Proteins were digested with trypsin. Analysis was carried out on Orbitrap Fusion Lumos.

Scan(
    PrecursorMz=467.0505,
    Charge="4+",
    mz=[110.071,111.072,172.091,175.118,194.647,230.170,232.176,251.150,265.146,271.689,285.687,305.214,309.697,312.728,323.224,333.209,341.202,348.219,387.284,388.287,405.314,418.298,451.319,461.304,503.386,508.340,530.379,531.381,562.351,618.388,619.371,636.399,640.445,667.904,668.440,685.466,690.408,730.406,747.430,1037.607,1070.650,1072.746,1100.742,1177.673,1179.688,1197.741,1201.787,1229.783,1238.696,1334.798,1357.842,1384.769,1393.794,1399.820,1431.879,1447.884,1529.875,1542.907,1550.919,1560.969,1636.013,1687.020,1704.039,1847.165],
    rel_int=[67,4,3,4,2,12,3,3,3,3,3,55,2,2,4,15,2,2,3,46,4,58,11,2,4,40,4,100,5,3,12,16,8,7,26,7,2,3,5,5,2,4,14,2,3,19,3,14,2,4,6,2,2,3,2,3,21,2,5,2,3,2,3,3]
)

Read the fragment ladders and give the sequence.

The precursor ion at m/z 467.0505 carries charge 4+, so its neutral mass is 1864.173 Da.

With water plus a proton (19.018) as the starting point, the y ladder from the C-terminus reads:
y1 451.319: +432.301 = K(+304.21)
y2 508.340: +57.021 = G
y3 636.399: +128.059 = Q
y5 1197.741: +561.342 = a gap, perhaps E + K(+304.21)
y6 1334.798: +137.057 = H
y7 1447.884: +113.086 = L/I
Taking the last y ion from MH+ leaves 417.30 = L/I with the terminal +304.21

b series, N-terminal residue first, counted from a proton (1.007):
b1 418.298: +417.291 = L/I with the terminal +304.21
b2 531.381: +113.083 = L/I
b3 668.440: +137.059 = H
b4 1100.742: +432.302 = K(+304.21)
b5 1229.783: +129.041 = E
b6 1357.842: +128.059 = Q
Whole peptide (MH+, less water) minus the last b ion: 489.33 = a gap, perhaps G + K(+304.21)

Matched to (tmtpro)-ILHK(tmtpro)EQGK(tmtpro), 1864.172 Da calc. The masses do not tell L from I, so that choice is not read from the ladders.

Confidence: 99%
Matched peaks:
451.319	y1
508.340	y2
636.399	y3
1197.741	y5
1334.798	y6
667.904	y6^2
1447.884	y7
418.298	b1
531.381	b2
668.440	b3
1100.742	b4
1229.783	b5
1357.842	b6
618.388	y3-18
619.371	y3-17
747.430	y4-18
503.386	a2
640.445	a3
1072.746	a4
1201.787	a5
251.150	internal LH
562.351	internal K(tmtpro)E
690.408	internal K(tmtpro)EQ
110.071	immonium H
305.214	whole tag
111.072	immonium H 13C